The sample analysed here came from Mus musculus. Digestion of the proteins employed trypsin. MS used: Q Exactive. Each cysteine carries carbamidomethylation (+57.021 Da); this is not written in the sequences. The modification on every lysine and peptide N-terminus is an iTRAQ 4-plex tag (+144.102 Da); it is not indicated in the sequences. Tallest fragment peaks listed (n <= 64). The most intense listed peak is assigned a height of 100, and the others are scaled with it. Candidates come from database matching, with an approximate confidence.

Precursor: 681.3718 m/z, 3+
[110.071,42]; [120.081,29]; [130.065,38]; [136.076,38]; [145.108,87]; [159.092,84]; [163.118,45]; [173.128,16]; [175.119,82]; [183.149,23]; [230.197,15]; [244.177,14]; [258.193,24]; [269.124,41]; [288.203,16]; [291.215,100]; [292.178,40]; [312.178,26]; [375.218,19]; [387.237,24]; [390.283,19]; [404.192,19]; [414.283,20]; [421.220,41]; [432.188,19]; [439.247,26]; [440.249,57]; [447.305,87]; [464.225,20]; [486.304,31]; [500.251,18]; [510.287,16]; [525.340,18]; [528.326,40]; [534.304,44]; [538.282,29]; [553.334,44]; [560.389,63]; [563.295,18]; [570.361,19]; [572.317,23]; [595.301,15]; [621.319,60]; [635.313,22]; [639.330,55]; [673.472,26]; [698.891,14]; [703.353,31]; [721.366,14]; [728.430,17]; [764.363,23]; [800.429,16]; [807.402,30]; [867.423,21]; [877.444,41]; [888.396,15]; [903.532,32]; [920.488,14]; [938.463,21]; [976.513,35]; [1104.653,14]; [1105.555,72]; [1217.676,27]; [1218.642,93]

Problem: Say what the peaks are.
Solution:
| m/z | ion |
|---|---|
| 291.215 | y1 |
| 447.305 | y3 |
| 145.108 | whole tag |
| 560.389 | y4 |
| 621.319 | b4-H2O |
| 639.330 | b4 |
| 269.124 | PGN internal |
| 136.076 | immonium Y |
| 538.282 | b3 |
| 673.472 | y5 |
| 867.423 | b6 |
| 938.463 | b7 |
| 432.188 | PGNY internal |
| 390.283 | y2 |
| 375.218 | b2 |
| 510.287 | a3 |
| 244.177 | b1 |
| 1104.653 | y9 |

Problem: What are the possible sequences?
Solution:
#1 VMYTPMAPGNYLIGVK (0.99)

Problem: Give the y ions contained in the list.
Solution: y1, y2, y3, y4, y5 and y9.

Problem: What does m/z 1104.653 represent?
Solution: m/z 1104.653 = y9; the last 9 residues (PGNYLIGVK), charge 1+.

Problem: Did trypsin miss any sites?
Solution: None present.